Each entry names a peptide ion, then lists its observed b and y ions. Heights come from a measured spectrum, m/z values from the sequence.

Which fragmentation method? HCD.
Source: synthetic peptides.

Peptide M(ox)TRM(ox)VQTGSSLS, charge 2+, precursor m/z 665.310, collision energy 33
1111.487 = 56 = b(10),
1024.455 = 27 = b(9),
937.423 = 33 = b(8),
880.402 = 32 = b(7),
779.354 = 100 = b(6),
651.295 = 45 = b(5),
556.247 = 6 = b(10)^2,
552.227 = 9 = b(4),
551.267 = 9 = y(6),
512.731 = 20 = b(9)^2,
469.215 = 46 = b(8)^2,
450.219 = 2 = y(5),
440.704 = 60 = b(7)^2,
405.191 = 9 = b(3),
393.198 = 3 = y(4),
390.181 = 53 = b(6)^2,
306.166 = 7 = y(3),
249.090 = 5 = b(2),
219.134 = 48 = y(2),
106.050 = 4 = y(1)

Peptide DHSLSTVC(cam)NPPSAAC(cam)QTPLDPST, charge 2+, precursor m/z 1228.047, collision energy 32
1441.663 = 5 = y(14),
1437.643 = 3 = b(14),
1366.606 = 1 = b(13),
1344.610 = 1 = y(13),
1295.568 = 1 = b(12),
1111.484 = 7 = b(10),
1018.451 = 1 = y(9),
1014.431 = 37 = b(9),
913.893 = 2 = b(17)^2,
900.388 = 14 = b(8),
858.420 = 1 = y(8),
799.340 = 1 = b(15)^2,
740.357 = 13 = b(7),
730.362 = 13 = y(7),
641.289 = 8 = b(6),
629.314 = 67 = y(6),
540.241 = 11 = b(5),
453.209 = 14 = b(4),
419.177 = 28 = y(4),
340.125 = 12 = b(3),
304.150 = 100 = y(3),
253.093 = 14 = b(2),
207.098 = 12 = y(2),
120.066 = 1 = y(1)

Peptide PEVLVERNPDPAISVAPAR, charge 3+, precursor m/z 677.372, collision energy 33
1317.680 = 3 = b(12),
1207.643 = 2 = y(12),
1149.590 = 16 = b(10),
1093.600 = 4 = y(11),
996.547 = 2 = y(10),
967.029 = 17 = y(18)^2,
937.510 = 6 = b(8),
902.507 = 38 = y(17)^2,
881.520 = 75 = y(9),
852.973 = 37 = y(16)^2,
844.454 = 2 = b(16)^2,
823.467 = 2 = b(7),
796.431 = 28 = y(15)^2,
784.468 = 10 = y(8),
759.402 = 1 = b(14)^2,
746.897 = 15 = y(14)^2,
715.886 = 1 = b(13)^2,
713.430 = 24 = y(7),
682.376 = 7 = y(13)^2,
667.366 = 1 = b(6),
659.344 = 7 = b(12)^2,
623.825 = 3 = b(11)^2,
600.346 = 58 = y(6),
575.299 = 25 = b(10)^2,
547.304 = 1 = y(11)^2,
538.324 = 3 = b(5),
517.785 = 1 = b(9)^2,
513.314 = 15 = y(5),
469.259 = 6 = b(8)^2,
441.264 = 12 = y(9)^2,
439.255 = 16 = b(4),
414.246 = 21 = y(4),
357.219 = 1 = y(7)^2,
343.209 = 12 = y(3),
326.171 = 61 = b(3),
300.677 = 1 = y(6)^2,
257.161 = 1 = y(5)^2,
246.156 = 1 = y(2),
227.103 = 100 = b(2),
207.627 = 1 = y(4)^2,
175.119 = 9 = y(1),
172.108 = 1 = y(3)^2

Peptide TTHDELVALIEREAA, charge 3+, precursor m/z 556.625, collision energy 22
980.505 = 32 = b(9),
872.484 = 24 = y(8),
867.421 = 59 = b(8),
801.446 = 33 = y(7),
796.384 = 30 = b(7),
789.910 = 28 = b(14)^2,
754.391 = 38 = b(13)^2,
697.315 = 25 = b(6),
689.870 = 9 = b(12)^2,
688.362 = 100 = y(6),
584.231 = 4 = b(5),
575.278 = 83 = y(5),
547.298 = 12 = b(10)^2,
490.756 = 30 = b(9)^2,
446.236 = 16 = y(4),
436.745 = 14 = y(8)^2,
434.214 = 41 = b(8)^2,
401.227 = 22 = y(7)^2,
398.695 = 13 = b(7)^2,
349.161 = 4 = b(6)^2,
344.685 = 25 = y(6)^2,
161.092 = 10 = y(2)

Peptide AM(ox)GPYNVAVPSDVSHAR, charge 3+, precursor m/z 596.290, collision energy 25
1251.644 = 1 = y(12),
1218.546 = 1 = b(12),
1137.601 = 1 = y(11),
1103.519 = 1 = b(11),
1038.533 = 6 = y(10),
967.496 = 7 = y(9),
919.434 = 9 = b(9),
868.427 = 82 = y(8),
858.412 = 1 = y(16)^2,
820.366 = 23 = b(8),
784.894 = 35 = y(15)^2,
771.374 = 6 = y(7),
756.384 = 7 = y(14)^2,
749.329 = 12 = b(7),
707.857 = 1 = y(13)^2,
684.342 = 7 = y(6),
650.260 = 10 = b(6),
626.326 = 2 = y(12)^2,
569.315 = 6 = y(5),
569.304 = 6 = y(11)^2,
536.217 = 1 = b(5),
519.770 = 7 = y(10)^2,
484.251 = 11 = y(9)^2,
470.247 = 5 = y(4),
434.717 = 100 = y(8)^2,
386.191 = 1 = y(7)^2,
383.215 = 1 = y(3),
342.675 = 1 = y(6)^2,
285.161 = 1 = y(5)^2,
276.101 = 4 = b(3),
246.156 = 1 = y(2),
235.627 = 1 = y(4)^2,
219.080 = 13 = b(2),
175.119 = 1 = y(1)

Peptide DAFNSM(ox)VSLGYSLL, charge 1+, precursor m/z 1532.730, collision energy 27
1288.551 = 25 = b(12),
1201.519 = 49 = b(11),
1038.456 = 65 = b(10),
981.435 = 55 = b(9),
868.351 = 53 = b(8),
851.487 = 18 = y(8),
781.319 = 100 = b(7),
752.419 = 23 = y(7),
682.250 = 58 = b(6),
535.215 = 19 = b(5),
448.183 = 29 = b(4),
334.140 = 19 = b(3)

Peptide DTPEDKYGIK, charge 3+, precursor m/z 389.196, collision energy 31
852.446 = 56 = y(7),
723.404 = 49 = y(6),
480.282 = 29 = y(4),
475.253 = 100 = y(8)^2,
426.727 = 8 = y(7)^2,
317.218 = 31 = y(3),
304.692 = 2 = y(5)^2,
260.197 = 12 = y(2),
217.082 = 35 = b(2),
159.113 = 3 = y(3)^2,
147.113 = 79 = y(1)

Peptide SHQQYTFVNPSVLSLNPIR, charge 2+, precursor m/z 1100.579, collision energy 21
1848.001 = 15 = y(16),
1815.902 = 9 = b(16),
1719.943 = 22 = y(15),
1701.859 = 6 = b(15),
1556.880 = 39 = y(14),
1455.832 = 27 = y(13),
1388.659 = 13 = b(12),
1308.763 = 42 = y(12),
1289.591 = 3 = b(11),
1209.695 = 99 = y(11),
1105.506 = 76 = b(9),
1095.652 = 100 = y(10),
1057.063 = 9 = y(18)^2,
998.599 = 3 = y(9),
991.463 = 87 = b(8),
988.534 = 38 = y(17)^2,
911.567 = 4 = y(8),
892.395 = 22 = b(7),
812.499 = 28 = y(7),
745.326 = 24 = b(6),
699.415 = 22 = y(6),
644.279 = 46 = b(5),
612.383 = 7 = y(5),
499.299 = 16 = y(4),
481.215 = 33 = b(4),
385.256 = 23 = y(3),
353.157 = 25 = b(3),
225.098 = 24 = b(2),
175.119 = 7 = y(1)

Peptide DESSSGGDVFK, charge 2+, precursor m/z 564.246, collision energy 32
883.416 = 100 = y(9),
796.384 = 47 = y(8),
709.352 = 55 = y(7),
622.320 = 39 = y(6),
565.298 = 10 = y(5),
508.277 = 4 = y(4),
419.141 = 1 = b(4),
398.695 = 1 = y(8)^2,
393.250 = 15 = y(3),
355.179 = 2 = y(7)^2,
332.109 = 11 = b(3),
294.181 = 31 = y(2),
245.077 = 82 = b(2),
147.113 = 10 = y(1)

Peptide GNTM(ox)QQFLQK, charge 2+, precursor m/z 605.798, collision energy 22
1064.483 = 16 = b(9),
1039.524 = 11 = y(8),
938.476 = 22 = y(7),
936.424 = 13 = b(8),
823.340 = 9 = b(7),
791.441 = 38 = y(6),
676.272 = 12 = b(6),
663.382 = 25 = y(5),
577.287 = 8 = y(9)^2,
548.213 = 9 = b(5),
535.324 = 37 = y(4),
520.266 = 100 = y(8)^2,
469.742 = 15 = y(7)^2,
420.155 = 12 = b(4),
388.255 = 34 = y(3),
275.171 = 38 = y(2),
273.119 = 13 = b(3),
172.072 = 11 = b(2),
147.113 = 41 = y(1)

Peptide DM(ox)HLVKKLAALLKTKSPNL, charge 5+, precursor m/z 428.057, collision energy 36
675.402 = 12 = b(12)^2,
659.372 = 5 = y(6),
618.860 = 33 = b(11)^2,
612.281 = 15 = b(5),
598.694 = 16 = b(16)^3,
578.358 = 10 = y(11)^2,
569.683 = 7 = b(15)^3,
562.318 = 33 = b(10)^2,
526.800 = 15 = b(9)^2,
513.213 = 28 = b(4),
493.302 = 5 = b(13)^3,
491.281 = 18 = b(8)^2,
450.779 = 9 = y(8)^2,
434.739 = 13 = b(7)^2,
430.230 = 4 = y(4),
412.909 = 4 = b(11)^3,
400.129 = 29 = b(3),
375.215 = 6 = b(10)^3,
343.198 = 6 = y(3),
263.070 = 9 = b(2),
200.568 = 2 = b(3)^2,
132.102 = 100 = y(1)

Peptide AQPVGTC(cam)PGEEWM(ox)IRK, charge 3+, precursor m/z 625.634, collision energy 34
1578.740 = 3 = y(13),
1479.672 = 14 = y(12),
1422.650 = 5 = y(11),
1321.603 = 14 = y(10),
1161.572 = 100 = y(9),
1064.519 = 15 = y(8),
1007.498 = 10 = y(7),
878.455 = 24 = y(6),
838.400 = 55 = y(14)^2,
789.874 = 27 = y(13)^2,
749.413 = 23 = y(5),
740.340 = 56 = y(12)^2,
711.829 = 6 = y(11)^2,
661.305 = 33 = y(10)^2,
581.290 = 59 = y(9)^2,
563.333 = 12 = y(4),
532.763 = 4 = y(8)^2,
504.253 = 5 = y(7)^2,
439.731 = 4 = y(6)^2,
416.298 = 12 = y(3),
375.210 = 4 = y(5)^2,
303.214 = 14 = y(2),
297.156 = 2 = b(3),
282.170 = 2 = y(4)^2,
200.103 = 88 = b(2),
147.113 = 7 = y(1)

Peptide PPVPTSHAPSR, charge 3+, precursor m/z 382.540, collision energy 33
852.432 = 69 = y(8),
755.379 = 18 = y(7),
654.332 = 22 = y(6),
579.314 = 20 = b(6),
567.300 = 19 = y(5),
430.241 = 46 = y(4),
426.720 = 100 = y(8)^2,
378.193 = 17 = y(7)^2,
359.204 = 59 = y(3),
358.690 = 11 = b(7)^2,
327.670 = 20 = y(6)^2,
294.181 = 9 = b(3),
284.154 = 15 = y(5)^2,
195.113 = 6 = b(2),
175.119 = 52 = y(1)

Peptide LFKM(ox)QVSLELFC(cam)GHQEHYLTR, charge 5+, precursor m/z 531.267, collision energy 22
845.394 = 20 = y(13)^2,
780.872 = 24 = y(12)^2,
724.330 = 32 = y(11)^2,
701.005 = 7 = b(17)^3,
676.868 = 8 = b(11)^2,
664.349 = 19 = b(5),
663.660 = 8 = y(16)^3,
650.796 = 31 = y(10)^2,
630.637 = 100 = y(15)^3,
603.334 = 6 = b(10)^2,
601.626 = 42 = y(14)^3,
570.781 = 15 = y(9)^2,
563.932 = 28 = y(13)^3,
546.792 = 14 = b(9)^2,
536.290 = 68 = b(4),
520.917 = 28 = y(12)^3,
483.223 = 10 = y(11)^3,
482.270 = 4 = b(8)^2,
473.741 = 14 = y(7)^2,
434.200 = 7 = y(10)^3,
425.728 = 15 = b(7)^2,
389.255 = 6 = b(3),
389.251 = 6 = y(3),
382.212 = 29 = b(6)^2,
332.678 = 7 = b(5)^2,
276.167 = 4 = y(2),
261.160 = 34 = b(2)